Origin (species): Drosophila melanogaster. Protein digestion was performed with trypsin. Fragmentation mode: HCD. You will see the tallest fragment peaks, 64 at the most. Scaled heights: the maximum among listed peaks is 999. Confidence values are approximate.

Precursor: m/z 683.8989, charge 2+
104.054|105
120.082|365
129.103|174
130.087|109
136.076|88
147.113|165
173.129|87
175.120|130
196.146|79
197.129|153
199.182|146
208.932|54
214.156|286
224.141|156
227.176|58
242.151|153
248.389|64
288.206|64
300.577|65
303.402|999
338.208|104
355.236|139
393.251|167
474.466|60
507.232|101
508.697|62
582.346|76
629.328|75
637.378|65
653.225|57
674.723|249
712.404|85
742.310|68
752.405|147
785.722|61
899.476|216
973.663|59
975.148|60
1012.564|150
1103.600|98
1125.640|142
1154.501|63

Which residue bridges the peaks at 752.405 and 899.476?
Observed 147.071, residue mass 147.068, matched to phenylalanine (F).

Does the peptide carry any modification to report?
None to report.

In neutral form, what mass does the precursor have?
Taking the proton mass 1.00728 off the m/z and then multiplying by 2 gives 1365.783 Da.

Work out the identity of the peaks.
y1 +K = 147.113, y3 +FV = 393.251, y5 +MI = 637.378, y6 +D = 752.405, y7 +F = 899.476, y8 +I = 1012.564, y9 +L = 1125.640, b2 +QL = 242.151, b3 +L = 355.236, y1-H2O = 129.103, y1-NH3 = 130.087, b2-H2O = 224.141, b3-NH3 = 338.208, b6-H2O = 712.404, b9-H2O = 1103.600, a2 = 214.156, int LL-CO = 199.182, int LL = 227.176, int IFDM = 507.232, imm. M = 104.054, imm. F = 120.082

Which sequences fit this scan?
QLLIFDMIFVK - confident

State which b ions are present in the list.
b2 and b3.